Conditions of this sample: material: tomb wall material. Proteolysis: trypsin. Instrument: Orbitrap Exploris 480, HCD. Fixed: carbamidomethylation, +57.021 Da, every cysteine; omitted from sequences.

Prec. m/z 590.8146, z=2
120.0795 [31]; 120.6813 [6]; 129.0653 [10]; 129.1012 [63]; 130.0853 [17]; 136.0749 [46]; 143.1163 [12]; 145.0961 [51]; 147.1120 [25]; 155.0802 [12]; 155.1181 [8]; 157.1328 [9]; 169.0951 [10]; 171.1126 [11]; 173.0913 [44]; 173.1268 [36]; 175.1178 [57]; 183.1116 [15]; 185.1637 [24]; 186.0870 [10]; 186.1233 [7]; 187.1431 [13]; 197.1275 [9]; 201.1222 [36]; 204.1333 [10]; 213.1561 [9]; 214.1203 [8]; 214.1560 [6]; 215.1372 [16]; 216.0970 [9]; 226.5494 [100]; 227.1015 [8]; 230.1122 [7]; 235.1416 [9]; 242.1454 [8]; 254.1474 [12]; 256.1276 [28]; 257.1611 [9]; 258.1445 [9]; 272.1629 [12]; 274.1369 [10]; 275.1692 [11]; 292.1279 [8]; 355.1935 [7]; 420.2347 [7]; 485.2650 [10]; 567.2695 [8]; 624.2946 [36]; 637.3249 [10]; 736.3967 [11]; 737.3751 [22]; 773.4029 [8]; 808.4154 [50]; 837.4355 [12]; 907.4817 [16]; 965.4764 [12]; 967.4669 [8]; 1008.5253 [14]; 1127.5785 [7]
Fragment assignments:
- y1, 147.1120
- y2, 275.1692
- y4, 567.2695
- y5, 624.2946
- y6, 737.3751
- y7, 808.4154
- y8, 907.4817
- y9, 1008.5253
- b2, 173.0913
- b3, 274.1369
- y1-H2O, 129.1012
- y1-NH3, 130.0853
- y2-H2O, 257.1611
- y2-NH3, 258.1445
- b2-H2O, 155.0802
- b3-H2O, 256.1276
- b4-H2O, 355.1935
- a2, 145.0961
- imm Y, 136.0749
Assignment: TATVALGEYQK
Conf.: 0.99
Formula: C52H85N13O18 | Monoisotopic mass: 1179.6136 Da | Precursor error: +0.9 ppm | Matched intensity: 44% | Cleavages seen: 8 of 10 | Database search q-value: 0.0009